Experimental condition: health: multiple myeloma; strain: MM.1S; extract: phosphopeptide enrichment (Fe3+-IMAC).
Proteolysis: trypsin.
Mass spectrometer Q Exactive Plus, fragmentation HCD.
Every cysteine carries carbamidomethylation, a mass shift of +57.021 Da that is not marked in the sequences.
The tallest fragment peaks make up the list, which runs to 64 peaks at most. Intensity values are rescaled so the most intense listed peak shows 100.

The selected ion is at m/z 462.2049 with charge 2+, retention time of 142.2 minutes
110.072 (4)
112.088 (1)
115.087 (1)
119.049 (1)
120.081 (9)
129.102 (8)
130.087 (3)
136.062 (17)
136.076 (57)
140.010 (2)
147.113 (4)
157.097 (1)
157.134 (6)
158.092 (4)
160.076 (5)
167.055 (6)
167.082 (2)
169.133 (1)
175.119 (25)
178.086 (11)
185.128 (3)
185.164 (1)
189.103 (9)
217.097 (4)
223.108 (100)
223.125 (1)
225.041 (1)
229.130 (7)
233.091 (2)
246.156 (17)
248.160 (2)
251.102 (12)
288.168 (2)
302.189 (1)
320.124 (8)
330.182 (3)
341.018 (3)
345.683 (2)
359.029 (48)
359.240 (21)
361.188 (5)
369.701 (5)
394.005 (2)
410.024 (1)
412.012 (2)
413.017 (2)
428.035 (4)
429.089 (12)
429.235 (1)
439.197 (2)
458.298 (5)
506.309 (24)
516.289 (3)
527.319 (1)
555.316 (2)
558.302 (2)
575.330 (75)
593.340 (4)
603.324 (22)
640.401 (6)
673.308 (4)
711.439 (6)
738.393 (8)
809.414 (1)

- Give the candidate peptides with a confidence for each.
  SYS[+79.9663]FIAR
ID confidence: confident
Alternative assignments: -

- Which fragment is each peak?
  R-NH3 immonium at 112.088, F immonium at 120.081, Y immonium at 136.076, internal IA-CO at 157.134, y1-NH3 at 158.092, y1 at 175.119, internal IA at 185.128, a2 at 223.108, y2-NH3 at 229.130, b2-H2O at 233.091, y2 at 246.156, b2 at 251.102, y5-H3PO4++ at 288.168, b3-H3PO4 at 320.124, y3 at 359.240, y6-H3PO4++ at 369.701, y4 at 506.309, y5-H3PO4 at 575.330, y5 at 673.308, y6-H3PO4 at 738.393

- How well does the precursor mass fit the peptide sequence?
  The deviation from the calculated m/z of 462.2048 is +0.3 ppm.